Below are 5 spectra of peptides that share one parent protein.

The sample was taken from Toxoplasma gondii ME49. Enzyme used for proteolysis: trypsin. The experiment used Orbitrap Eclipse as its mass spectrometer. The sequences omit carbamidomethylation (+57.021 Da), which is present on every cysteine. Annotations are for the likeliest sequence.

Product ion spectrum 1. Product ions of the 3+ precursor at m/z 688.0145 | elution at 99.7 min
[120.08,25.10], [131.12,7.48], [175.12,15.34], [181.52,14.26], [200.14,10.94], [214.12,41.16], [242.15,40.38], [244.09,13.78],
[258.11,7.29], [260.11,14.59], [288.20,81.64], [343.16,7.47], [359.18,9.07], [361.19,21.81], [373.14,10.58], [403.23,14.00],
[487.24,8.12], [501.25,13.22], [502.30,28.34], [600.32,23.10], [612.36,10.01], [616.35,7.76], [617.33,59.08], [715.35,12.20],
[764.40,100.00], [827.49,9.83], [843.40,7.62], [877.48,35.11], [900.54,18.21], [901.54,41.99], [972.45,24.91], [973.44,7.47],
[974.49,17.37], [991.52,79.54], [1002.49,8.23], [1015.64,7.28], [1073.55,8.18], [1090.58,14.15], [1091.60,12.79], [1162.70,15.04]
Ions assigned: 175.12 [y1 +R]; 288.20 [y2 +L]; 403.23 [y3 +D]; 502.30 [y4 +V]; 617.33 [y5 +D]; 764.40 [y6 +F]; 877.48 [y7 +L]; 991.52 [y8 +N]; 1090.58 [y9 +V]; 242.15 [b2 +IQ]; 501.25 [b4 +MQ]; 600.32 [b5 +V]; 715.35 [b6 +D]; 843.40 [b7 +Q]; 972.45 [b8 +E]; 974.49 [y8-17]; 214.12 [int VN]; 244.09 [int DQ]; 258.11 [int QE]; 260.11 [int QM]; 343.16 [int QVD]; 359.18 [int MQV]; 373.14 [int DQE]; 120.08 [imm. F]
Sequence: IQMQVDQEVNLFDVDLR
Probability correct: 99%

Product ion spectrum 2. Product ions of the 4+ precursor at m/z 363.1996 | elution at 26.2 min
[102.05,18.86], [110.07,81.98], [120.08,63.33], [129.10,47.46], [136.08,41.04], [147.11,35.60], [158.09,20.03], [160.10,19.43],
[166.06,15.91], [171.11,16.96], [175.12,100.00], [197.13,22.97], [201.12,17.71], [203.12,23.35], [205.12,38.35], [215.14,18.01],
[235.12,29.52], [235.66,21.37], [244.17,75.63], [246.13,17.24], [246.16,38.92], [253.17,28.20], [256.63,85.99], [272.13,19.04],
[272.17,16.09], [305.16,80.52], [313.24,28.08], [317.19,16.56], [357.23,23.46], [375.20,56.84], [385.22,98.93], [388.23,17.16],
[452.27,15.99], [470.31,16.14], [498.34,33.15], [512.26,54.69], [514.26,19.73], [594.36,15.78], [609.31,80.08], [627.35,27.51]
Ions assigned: 175.12 [y1 +R]; 246.16 [y2 +A]; 375.20 [y3 +E]; 512.26 [y4 +H]; 256.63 [y4^2]; 609.31 [y5 +P]; 305.16 [y5^2]; 385.22 [b3 +IRD]; 627.35 [b5 +LE]; 158.09 [y1-17]; 253.17 [b2-17]; 357.23 [a3]; 197.13 [int IT-18]; 215.14 [int IT]; 235.12 [int PH]; 272.13 [int RD]; 514.26 [int RDLE]; 102.05 [imm. E]; 110.07 [imm. H]
Sequence: IRDLEITPHEAR
Probability correct: 99%

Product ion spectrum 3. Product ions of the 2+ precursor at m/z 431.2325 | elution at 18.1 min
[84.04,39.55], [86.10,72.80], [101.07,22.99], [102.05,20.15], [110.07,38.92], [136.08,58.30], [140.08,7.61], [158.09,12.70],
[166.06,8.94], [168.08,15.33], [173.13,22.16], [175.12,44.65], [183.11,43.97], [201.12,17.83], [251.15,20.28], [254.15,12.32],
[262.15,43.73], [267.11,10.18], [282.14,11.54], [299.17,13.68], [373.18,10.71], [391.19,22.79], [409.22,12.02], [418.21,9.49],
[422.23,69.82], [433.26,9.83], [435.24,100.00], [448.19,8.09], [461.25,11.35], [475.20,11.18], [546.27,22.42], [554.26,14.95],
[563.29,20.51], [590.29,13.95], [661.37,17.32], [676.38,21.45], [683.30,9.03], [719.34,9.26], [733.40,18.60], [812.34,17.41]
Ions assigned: 175.12 [y1 +R]; 435.24 [y3 +PY]; 563.29 [y4 +Q]; 676.38 [y5 +L]; 733.40 [y6 +G]; 299.17 [b3 +QGL]; 418.21 [y3-17]; 546.27 [y4-17]; 168.08 [b2-18]; 282.14 [b3-17]; 409.22 [b4-18]; 101.07 [a1]; 158.09 [a2]; 422.23 [precursor-18^2]; 84.04 [imm. Q-17]; 86.10 [imm. L/I]; 136.08 [imm. Y]
Sequence: QGLQPYR
Probability correct: 99%
Probably mixed in: EVLHEEYESR, 3+, precursor 430.87. Ions: 262.15 [y2]; 391.19 [y3]; 554.26 [y4]; 683.30 [y5]; 812.34 [y6]

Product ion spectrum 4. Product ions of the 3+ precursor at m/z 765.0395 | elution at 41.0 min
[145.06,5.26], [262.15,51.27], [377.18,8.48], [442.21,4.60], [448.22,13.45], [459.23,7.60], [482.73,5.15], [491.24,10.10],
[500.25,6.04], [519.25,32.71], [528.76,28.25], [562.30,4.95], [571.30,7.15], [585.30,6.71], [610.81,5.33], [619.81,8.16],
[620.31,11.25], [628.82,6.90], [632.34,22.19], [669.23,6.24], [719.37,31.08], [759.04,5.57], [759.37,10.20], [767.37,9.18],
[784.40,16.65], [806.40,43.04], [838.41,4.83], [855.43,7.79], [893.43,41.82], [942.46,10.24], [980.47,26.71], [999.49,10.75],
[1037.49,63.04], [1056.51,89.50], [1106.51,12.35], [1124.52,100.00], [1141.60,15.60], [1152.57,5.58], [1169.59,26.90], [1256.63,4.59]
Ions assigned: 262.15 [y2 +SR]; 377.18 [y3 +D]; 448.22 [y4 +A]; 519.25 [y5 +A]; 632.34 [y6 +L]; 719.37 [y7 +S]; 806.40 [y8 +S]; 893.43 [y9 +S]; 980.47 [y10 +S]; 1037.49 [y11 +G]; 1124.52 [y12 +S]; 459.23 [b4]; 784.40 [b7 +PLD]; 855.43 [b8 +A]; 942.46 [b9 +S]; 999.49 [b10 +G]; 500.25 [b10^2]; 1056.51 [b11 +G]; 528.76 [b11^2]; 1169.59 [b12 +I]; 585.30 [b12^2]; 1256.63 [b13 +S]; 628.82 [b13^2]; 1106.51 [y12-18]; 442.21 [b4-17]; 767.37 [b7-17]; 838.41 [b8-17]; 491.24 [b10-18^2]; 1152.57 [b12-17]; 619.81 [b13-18^2]; 620.31 [b13-17^2]; 1141.60 [a12]; 759.04 [precursor-18^3]; 759.37 [precursor-17^3]; 145.06 [int SG]
Sequence: QSSRPLDASGGISGSSSSLAADSR
Probability correct: 99%

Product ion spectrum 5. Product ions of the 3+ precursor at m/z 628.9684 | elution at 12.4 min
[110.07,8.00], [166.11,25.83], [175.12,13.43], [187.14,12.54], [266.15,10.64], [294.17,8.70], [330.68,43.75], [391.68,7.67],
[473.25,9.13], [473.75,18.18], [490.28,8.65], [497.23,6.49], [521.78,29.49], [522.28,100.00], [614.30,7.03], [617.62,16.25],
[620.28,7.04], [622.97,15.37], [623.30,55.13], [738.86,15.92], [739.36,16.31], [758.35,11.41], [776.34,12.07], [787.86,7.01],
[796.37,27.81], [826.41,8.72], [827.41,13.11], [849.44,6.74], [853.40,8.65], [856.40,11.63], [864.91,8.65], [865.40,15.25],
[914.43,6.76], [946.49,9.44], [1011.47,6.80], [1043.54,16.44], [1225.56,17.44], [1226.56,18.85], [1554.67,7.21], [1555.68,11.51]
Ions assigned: 175.12 [y1 +R]; 166.11 [y2^2 +R]; 266.15 [y4^2 +AE]; 330.68 [y5^2 +E]; 738.86 [y15^2]; 796.37 [y16^2 +D]; 294.17 [b2 +HR]; 391.68 [b8^2]; 853.40 [b9 +A]; 1011.47 [b11 +TG]; 1225.56 [b13 +VD]; 1554.67 [b16 +EAE]; 758.35 [y6-17]; 914.43 [y8-17]; 787.86 [y16-17^2]; 865.40 [y17-18^2]; 620.28 [b6-18]; 497.23 [b11-18^2]; 622.97 [precursor-18^3]; 623.30 [precursor-17^3]; 110.07 [imm. H]; 739.36 [y15^2+i]; 1226.56 [b13+i]; 1555.68 [b16+i]
Sequence: HRDSAAGSATGVDEAERR
Probability correct: 99%

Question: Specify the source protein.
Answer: Transmembrane protein (TGME49_311230, A0A125YPQ0).